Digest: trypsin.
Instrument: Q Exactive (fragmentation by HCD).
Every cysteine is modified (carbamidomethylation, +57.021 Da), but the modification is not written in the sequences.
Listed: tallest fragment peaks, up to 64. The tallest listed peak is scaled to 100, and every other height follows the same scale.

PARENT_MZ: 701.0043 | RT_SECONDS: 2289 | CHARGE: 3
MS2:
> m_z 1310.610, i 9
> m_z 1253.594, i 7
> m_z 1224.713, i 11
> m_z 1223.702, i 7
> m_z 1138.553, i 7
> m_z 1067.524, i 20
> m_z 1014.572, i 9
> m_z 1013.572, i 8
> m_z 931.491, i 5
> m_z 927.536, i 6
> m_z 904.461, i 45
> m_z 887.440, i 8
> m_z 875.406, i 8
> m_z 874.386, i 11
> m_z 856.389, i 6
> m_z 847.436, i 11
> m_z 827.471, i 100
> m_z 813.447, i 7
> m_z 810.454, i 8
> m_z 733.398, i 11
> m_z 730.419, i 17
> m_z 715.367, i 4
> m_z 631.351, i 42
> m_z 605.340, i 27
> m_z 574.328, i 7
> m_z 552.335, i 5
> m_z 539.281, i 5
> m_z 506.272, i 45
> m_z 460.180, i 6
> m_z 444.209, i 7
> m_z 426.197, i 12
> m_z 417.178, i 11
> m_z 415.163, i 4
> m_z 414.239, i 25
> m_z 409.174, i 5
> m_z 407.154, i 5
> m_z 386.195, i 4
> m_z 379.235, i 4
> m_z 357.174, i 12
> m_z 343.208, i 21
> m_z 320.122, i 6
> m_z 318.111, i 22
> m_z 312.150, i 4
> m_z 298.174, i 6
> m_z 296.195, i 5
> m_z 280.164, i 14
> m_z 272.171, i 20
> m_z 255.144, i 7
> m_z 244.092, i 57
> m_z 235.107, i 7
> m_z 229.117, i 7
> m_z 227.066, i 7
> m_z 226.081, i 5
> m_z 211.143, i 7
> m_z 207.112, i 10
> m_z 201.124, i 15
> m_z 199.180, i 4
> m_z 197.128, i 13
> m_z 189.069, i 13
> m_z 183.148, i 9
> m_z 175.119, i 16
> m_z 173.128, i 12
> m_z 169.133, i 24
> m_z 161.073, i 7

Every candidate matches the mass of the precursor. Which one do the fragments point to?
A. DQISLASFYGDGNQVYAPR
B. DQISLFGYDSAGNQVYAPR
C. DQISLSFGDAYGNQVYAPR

(C)
In terms of matched b and y ions, the counts are 12 for A, 11 for B and 15 for C.

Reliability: firm
Fragment annotation: 175.119: y1 | 272.171: y2 | 343.208: y3 | 506.272: y4 | 605.340: y5 | 733.398: y6 | 847.436: y7 | 904.461: y8 | 1067.524: y9 | 1138.553: y10 | 1253.594: y11 | 1310.610: y12 | 244.092: b2 | 357.174: b3 | 444.209: b4 | 255.144: y2-NH3 | 887.440: y8-NH3 | 226.081: b2-H2O | 227.066: b2-NH3 | 426.197: b4-H2O | 539.281: b5-H2O | 173.128: int IS-CO | 201.124: int IS | 207.112: int SF-CO | 235.107: int SF | 320.122: int FGD | 407.154: int SFGD
Another precursor seems to contribute: GMEVIDTGAPISVPVGGATLGR (3+), giving 189.069: b2 | 318.111: b3 | 417.178: b4 | 574.328: y6 | 631.351: y7 | 730.419: y8 | 827.471: y9 | 1013.572: y11 | 1223.702: y13